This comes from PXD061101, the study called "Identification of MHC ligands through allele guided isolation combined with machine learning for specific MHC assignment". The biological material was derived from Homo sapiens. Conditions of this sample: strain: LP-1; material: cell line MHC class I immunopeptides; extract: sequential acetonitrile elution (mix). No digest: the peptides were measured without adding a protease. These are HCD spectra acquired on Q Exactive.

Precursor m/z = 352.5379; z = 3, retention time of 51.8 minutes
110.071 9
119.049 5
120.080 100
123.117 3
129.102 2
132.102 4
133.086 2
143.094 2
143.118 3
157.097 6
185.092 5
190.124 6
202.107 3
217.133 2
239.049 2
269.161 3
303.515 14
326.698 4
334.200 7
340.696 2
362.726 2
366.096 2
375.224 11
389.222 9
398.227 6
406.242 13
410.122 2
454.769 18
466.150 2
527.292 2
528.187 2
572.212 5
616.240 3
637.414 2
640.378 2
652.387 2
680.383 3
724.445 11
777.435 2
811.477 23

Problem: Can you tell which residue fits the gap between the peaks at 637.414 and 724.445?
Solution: The difference is 87.031, which corresponds to serine (S), residue mass 87.032.

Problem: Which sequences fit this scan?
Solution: {"FPSSVRIHL": "99%"}

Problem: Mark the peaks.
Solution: 110.071 -> immonium H | 120.080 -> immonium F | 132.102 -> y1 | 157.097 -> int PS-CO | 185.092 -> int PS | 217.133 -> a2 | 269.161 -> y2 | 303.515 -> y8^3 | 362.726 -> y6^2 | 406.242 -> y7^2 | 454.769 -> y8^2 | 527.292 -> int PSSVR | 637.414 -> y5 | 640.378 -> int PSSVRI | 724.445 -> y6 | 811.477 -> y7